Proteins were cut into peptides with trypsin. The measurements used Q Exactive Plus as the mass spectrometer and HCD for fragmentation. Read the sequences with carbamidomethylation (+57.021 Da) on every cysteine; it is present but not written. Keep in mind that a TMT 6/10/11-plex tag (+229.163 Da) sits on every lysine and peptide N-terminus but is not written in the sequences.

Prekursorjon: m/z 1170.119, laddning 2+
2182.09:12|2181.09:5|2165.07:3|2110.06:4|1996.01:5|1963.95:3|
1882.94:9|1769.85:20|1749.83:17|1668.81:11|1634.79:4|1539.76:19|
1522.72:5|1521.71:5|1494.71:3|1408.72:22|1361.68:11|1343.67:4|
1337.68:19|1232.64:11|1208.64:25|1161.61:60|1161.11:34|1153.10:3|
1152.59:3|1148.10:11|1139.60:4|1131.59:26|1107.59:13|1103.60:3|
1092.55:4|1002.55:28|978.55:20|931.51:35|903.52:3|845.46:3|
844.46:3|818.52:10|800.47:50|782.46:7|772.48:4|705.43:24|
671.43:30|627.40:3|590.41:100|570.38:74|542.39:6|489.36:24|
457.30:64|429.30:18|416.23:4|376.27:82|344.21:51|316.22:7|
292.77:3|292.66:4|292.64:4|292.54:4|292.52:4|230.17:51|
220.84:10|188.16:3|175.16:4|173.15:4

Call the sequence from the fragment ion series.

The neutral mass calculated from the precursor m/z 1170.119 and charge 2+ is 2338.223 Da.

y series | from C-terminus | start H2O + H+ (19.018):
y1 376.27: +357.25 = K(+229.16)
y2 489.36: +113.09 = L/I
y3 590.41: +101.05 = T
y4 705.43: +115.02 = D
y5 818.52: +113.09 = L/I
y6 978.55: +160.03 = C(+57.02)
y7 1107.59: +129.04 = E
y8 1208.64: +101.05 = T
y9 1337.68: +129.04 = E
y10 1408.72: +71.04 = A
y11 1539.76: +131.04 = M
y12 1668.81: +129.05 = E
y13 1769.85: +101.04 = T
y14 1882.94: +113.09 = L/I
y15 1996.01: +113.07 = L/I
What remains between the final y ion and the whole peptide (MH+)? 343.22 = N with the terminal +229.16

In the b series, reading runs from the N-terminus and begins at a proton (1.007):
b1 344.21: +343.20 = N with the terminal +229.16
b2 457.30: +113.09 = L/I
b3 570.38: +113.08 = L/I
b4 671.43: +101.05 = T
b5 800.47: +129.04 = E
b6 931.51: +131.04 = M
b7 1002.55: +71.04 = A
b8 1131.59: +129.04 = E
b9 1232.64: +101.05 = T
b10 1361.68: +129.04 = E
b11 1521.71: +160.03 = C(+57.02)
b12 1634.79: +113.08 = L/I
b13 1749.83: +115.04 = D
b15 1963.95: +214.12 = tentatively L/I + T, order unknown
From the last b ion up to MH+ less water: 357.27 = K(+229.16)

Matched to NLLTEMAETECLDTLK, 2338.217 Da calc. Note that the steps do not separate L from I.

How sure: 0.99
Assignments: 376.27 (y1), 489.36 (y2), 590.41 (y3), 705.43 (y4), 818.52 (y5), 978.55 (y6), 1107.59 (y7), 1208.64 (y8), 1337.68 (y9), 1408.72 (y10), 1539.76 (y11), 1668.81 (y12), 1769.85 (y13), 1882.94 (y14), 1996.01 (y15), 344.21 (b1), 457.30 (b2), 570.38 (b3), 671.43 (b4), 800.47 (b5), 931.51 (b6), 1002.55 (b7), 1131.59 (b8), 1232.64 (b9), 1361.68 (b10), 1521.71 (b11), 1634.79 (b12), 1749.83 (b13), 1963.95 (b15), 1522.72 (y11-NH3), 782.46 (b5-H2O), 1343.67 (b10-H2O), 316.22 (a1), 429.30 (a2), 542.39 (a3), 772.48 (a5), 903.52 (a6), 1103.60 (a8), 1161.11 (prec-H2O++), 1161.61 (prec-NH3++), 230.17 (whole tag)